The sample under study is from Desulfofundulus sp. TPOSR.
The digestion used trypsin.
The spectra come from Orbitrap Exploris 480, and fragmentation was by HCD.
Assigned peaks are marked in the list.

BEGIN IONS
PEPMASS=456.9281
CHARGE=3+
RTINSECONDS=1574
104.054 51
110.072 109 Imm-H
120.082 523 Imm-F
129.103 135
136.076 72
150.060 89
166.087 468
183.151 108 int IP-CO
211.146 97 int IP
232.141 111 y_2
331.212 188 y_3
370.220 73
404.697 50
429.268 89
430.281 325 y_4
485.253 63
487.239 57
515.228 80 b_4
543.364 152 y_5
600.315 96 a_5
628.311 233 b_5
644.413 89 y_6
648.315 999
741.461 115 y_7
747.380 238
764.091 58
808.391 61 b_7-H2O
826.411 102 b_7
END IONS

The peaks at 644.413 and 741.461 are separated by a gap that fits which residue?
gap=97.048; residue=proline (P); residue mass=97.053

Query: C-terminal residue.
It is arginine (R).

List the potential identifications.
1. FTEHIPTIVVGR (high)

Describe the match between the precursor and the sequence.
The m/z should be 456.9260 in theory, so the error is +4.6 ppm.

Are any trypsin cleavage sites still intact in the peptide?
Count: 0.

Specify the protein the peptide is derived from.
DUF2088 domain-containing protein (GFC01_10165, A0A6N7IRF1, Desulfofundulus thermobenzoicus), residues 375 to 386; it is shared, with other genes numbering 1.